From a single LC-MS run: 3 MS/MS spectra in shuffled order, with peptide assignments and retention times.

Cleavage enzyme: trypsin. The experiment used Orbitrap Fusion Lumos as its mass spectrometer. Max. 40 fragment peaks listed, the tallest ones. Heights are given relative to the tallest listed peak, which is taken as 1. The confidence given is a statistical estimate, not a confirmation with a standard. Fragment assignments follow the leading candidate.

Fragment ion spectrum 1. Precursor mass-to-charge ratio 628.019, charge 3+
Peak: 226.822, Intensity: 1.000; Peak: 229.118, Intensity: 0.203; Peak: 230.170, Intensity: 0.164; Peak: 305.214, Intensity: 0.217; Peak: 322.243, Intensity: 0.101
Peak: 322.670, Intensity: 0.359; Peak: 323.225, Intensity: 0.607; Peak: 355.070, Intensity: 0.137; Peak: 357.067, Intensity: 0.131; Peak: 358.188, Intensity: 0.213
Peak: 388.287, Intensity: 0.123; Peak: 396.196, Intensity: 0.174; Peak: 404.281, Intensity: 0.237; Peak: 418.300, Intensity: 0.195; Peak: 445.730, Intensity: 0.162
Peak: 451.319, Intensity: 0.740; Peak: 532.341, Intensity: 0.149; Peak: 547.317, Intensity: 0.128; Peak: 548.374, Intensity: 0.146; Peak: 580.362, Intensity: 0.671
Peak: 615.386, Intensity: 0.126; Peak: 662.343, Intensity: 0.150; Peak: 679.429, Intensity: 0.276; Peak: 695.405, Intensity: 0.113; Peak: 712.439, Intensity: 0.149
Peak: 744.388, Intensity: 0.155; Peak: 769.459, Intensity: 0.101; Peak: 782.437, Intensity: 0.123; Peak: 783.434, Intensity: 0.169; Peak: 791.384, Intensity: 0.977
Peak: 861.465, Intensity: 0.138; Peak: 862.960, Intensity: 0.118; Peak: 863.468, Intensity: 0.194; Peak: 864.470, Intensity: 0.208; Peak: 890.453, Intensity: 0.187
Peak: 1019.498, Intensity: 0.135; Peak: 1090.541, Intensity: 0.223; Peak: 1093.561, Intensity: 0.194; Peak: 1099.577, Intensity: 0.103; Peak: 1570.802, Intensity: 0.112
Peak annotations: 451.319 y1, 580.362 y2, 679.429 y3, 547.317 b3, 662.343 b4, 791.384 b5, 890.453 b6, 1019.498 b7, 1090.541 b8, 305.214 tag ion
Top candidate: (tmtpro)-GANN(deam)EVEALVEK(tmtpro) [95%]
Elution time: 65.7 minutes

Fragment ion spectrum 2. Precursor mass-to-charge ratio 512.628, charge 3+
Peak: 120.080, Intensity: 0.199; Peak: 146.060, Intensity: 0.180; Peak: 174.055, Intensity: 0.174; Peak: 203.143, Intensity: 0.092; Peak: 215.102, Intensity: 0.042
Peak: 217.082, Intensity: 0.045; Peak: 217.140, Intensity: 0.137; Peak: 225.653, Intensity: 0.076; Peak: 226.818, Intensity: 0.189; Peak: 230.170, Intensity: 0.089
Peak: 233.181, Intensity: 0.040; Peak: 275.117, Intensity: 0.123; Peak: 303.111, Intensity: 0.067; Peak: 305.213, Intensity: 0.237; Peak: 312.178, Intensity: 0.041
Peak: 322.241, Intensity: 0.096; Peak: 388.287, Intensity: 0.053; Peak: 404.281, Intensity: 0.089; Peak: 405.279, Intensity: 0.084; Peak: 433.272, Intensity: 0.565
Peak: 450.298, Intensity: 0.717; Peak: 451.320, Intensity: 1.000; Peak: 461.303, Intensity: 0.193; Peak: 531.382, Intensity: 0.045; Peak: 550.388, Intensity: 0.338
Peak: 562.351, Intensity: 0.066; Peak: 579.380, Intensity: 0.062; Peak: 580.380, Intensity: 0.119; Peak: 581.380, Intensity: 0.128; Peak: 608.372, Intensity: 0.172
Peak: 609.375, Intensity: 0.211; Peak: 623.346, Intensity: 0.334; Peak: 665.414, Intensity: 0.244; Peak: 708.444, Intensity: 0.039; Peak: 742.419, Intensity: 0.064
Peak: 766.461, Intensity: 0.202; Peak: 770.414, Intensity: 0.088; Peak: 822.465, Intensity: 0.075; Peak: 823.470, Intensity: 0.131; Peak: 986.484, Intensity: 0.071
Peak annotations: 451.320 y1, 550.388 y2, 665.414 y3, 766.461 y4, 433.272 b1, 623.346 b2, 770.414 b3, 986.484 b5, 405.279 a1, 742.419 a3, 215.102 internal DV, 217.082 internal TD, 120.080 imm F, 305.213 tag ion
Top candidate: (tmtpro)-QW(kyn)FTDVK(tmtpro) [90%]
Elution time: 68.9 minutes

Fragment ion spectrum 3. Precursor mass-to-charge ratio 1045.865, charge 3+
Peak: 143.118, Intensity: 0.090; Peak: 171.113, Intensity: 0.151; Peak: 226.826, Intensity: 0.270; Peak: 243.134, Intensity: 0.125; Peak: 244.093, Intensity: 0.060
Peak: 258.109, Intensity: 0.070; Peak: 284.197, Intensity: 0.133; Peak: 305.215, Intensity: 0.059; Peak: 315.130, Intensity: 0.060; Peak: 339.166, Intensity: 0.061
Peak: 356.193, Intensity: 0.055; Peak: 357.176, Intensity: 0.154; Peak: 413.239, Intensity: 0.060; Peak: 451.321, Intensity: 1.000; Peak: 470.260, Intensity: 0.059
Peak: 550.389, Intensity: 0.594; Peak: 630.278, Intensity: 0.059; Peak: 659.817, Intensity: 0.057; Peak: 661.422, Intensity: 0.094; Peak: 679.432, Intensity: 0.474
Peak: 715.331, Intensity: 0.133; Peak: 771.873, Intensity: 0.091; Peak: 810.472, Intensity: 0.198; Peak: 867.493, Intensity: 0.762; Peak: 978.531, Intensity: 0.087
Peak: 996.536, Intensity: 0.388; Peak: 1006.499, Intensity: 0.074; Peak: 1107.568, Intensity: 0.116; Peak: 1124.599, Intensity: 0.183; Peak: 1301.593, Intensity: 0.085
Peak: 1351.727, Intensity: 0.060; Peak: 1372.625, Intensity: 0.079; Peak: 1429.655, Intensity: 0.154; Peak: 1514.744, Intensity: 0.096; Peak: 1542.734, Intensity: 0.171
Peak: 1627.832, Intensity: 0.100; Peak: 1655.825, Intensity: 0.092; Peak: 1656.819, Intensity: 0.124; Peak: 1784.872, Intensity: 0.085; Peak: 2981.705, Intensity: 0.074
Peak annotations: 451.321 y1, 550.389 y2, 679.432 y3, 810.472 y4, 867.493 y5, 996.536 y6, 1124.599 y7, 1351.727 y9, 171.113 b2, 284.197 b3, 413.239 b4, 1301.593 b12, 1429.655 b13, 715.331 b13^2, 1542.734 b14, 771.873 b14^2, 1655.825 b15, 1784.872 b16, 1006.499 b18^2, 661.422 y3-H2O, 978.531 y6-H2O, 1107.568 y7-NH3, 143.118 a2, 1514.744 a14, 1627.832 a15, 243.134 internal IE, 244.093 internal EN, 258.109 internal QE, 315.130 internal QEG, 356.193 internal NLQ, 357.176 internal DQL, 470.260 internal DQLL, 305.215 tag ion, 1656.819 b15 isotope
Top candidate: AVIESENSAERDQLLENLQEGMEVK(tmtpro) [99%]
Elution time: 77.0 minutes